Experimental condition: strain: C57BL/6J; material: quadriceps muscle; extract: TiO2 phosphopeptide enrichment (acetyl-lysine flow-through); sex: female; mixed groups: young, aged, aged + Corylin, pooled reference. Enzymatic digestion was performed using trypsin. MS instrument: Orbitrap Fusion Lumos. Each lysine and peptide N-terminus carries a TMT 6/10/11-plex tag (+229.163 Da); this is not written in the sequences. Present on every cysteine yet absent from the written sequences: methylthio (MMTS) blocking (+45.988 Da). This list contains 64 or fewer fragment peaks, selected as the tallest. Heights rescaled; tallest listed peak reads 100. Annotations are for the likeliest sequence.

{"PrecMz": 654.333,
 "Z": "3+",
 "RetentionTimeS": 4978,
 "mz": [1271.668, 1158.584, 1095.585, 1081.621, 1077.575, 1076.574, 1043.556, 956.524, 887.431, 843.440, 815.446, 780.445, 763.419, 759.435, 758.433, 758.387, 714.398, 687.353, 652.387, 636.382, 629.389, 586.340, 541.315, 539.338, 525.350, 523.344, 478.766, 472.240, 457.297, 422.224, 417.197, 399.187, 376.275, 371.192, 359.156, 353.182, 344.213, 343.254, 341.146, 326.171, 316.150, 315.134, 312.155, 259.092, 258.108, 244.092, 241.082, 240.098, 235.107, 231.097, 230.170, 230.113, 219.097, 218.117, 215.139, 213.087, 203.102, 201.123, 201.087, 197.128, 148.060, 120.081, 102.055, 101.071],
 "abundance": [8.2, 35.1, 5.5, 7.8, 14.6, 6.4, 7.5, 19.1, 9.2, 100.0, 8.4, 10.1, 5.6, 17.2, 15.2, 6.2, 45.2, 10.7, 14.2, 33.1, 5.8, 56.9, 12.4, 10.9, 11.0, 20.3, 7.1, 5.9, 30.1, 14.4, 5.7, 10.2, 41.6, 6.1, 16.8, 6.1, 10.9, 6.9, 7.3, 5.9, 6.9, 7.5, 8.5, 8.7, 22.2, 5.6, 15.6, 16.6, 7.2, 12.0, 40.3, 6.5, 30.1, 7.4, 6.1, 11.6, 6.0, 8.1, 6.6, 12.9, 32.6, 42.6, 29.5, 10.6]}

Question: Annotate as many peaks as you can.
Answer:
| m/z | ion |
|---|---|
| 148.060 | y1 +E |
| 219.097 | y2 +A |
| 344.213 | b1 +N |
| 457.297 | b2 +L |
| 714.398 | b4 +QE |
| 843.440 | b5 +E |
| 956.524 | b6 +I |
| 1043.556 | b7 +S |
| 1158.584 | b8 +D |
| 1271.668 | b9 +L |
| 201.087 | y2-H2O |
| 815.446 | a5 |
| 316.150 | int ISD |
| 341.146 | int TEQ-H2O |
| 353.182 | int LQE-H2O |
| 359.156 | int TEQ |
| 371.192 | int LQE |
| 417.197 | int SDLT |
| 472.240 | int LTEQ |
| 101.071 | imm. Q |
| 102.055 | imm. E |
| 230.170 | intact tag |

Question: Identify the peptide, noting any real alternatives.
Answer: NLQEEISDLTEQIAE (confidence 0.95)